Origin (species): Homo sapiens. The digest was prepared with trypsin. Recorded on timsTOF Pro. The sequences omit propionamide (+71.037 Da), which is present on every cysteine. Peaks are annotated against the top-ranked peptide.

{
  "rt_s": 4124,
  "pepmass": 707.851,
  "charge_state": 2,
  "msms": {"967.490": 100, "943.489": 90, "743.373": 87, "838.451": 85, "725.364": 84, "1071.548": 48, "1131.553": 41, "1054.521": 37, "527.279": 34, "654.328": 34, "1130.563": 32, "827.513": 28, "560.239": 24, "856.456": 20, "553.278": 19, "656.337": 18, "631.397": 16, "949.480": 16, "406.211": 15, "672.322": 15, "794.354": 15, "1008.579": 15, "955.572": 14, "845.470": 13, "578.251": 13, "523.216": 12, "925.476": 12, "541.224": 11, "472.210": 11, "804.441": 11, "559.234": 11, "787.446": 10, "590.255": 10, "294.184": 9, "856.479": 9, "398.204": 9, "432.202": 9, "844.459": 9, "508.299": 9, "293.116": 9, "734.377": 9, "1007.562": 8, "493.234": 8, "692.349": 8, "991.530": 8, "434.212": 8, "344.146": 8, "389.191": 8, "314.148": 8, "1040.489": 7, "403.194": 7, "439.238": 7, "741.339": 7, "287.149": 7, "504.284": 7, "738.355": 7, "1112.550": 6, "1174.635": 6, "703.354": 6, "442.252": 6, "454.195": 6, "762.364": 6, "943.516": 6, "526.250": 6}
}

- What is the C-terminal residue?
  Lysine (K)

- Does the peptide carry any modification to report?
  No, none.

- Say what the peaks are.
  294.184 y(2)
344.146 b(3)
454.195 b(4)-H2O
472.210 b(4)
527.279 y(9)-H2O++
541.224 b(5)-H2O
559.234 b(5)
656.337 y(5)
672.322 b(6)
725.364 y(6)-H2O
741.339 b(7)-H2O
743.373 y(6)
838.451 y(7)-H2O
856.456 y(7)
925.476 y(8)-H2O
943.489 y(8)
1054.521 y(9)-NH3
1071.548 y(9)

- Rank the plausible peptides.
  1. EDVQSLSQSFFK | 99%

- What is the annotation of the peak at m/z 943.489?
  For m/z 943.489, the assignment is y(8): the last 8 residues (SLSQSFFK), charge 1+.

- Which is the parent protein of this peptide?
  Cholesterol transporter ABCA5 (ABCA5, Q8WWZ7), residues 1574 to 1585.

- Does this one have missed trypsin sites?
  Zero missed sites.